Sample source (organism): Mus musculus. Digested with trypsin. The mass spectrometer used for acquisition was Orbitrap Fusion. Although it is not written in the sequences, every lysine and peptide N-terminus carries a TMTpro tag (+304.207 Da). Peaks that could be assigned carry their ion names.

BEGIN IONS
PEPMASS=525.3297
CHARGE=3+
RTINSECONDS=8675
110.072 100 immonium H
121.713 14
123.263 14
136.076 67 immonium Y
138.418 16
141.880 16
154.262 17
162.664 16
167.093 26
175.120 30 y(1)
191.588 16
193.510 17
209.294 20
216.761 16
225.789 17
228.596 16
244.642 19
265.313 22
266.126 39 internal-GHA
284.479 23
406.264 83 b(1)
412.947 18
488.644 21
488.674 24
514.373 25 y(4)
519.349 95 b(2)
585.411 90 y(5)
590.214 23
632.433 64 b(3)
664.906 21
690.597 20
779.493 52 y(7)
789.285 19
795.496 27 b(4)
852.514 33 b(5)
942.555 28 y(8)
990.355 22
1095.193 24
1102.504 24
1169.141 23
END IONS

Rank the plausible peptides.
TLLYGHAILLR
Chance of being right: 0.99

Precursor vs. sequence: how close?
The theoretical value, m/z 525.3298, yields a relative error of -0.2 ppm.

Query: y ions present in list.
y1, y4, y5, y7 and y8.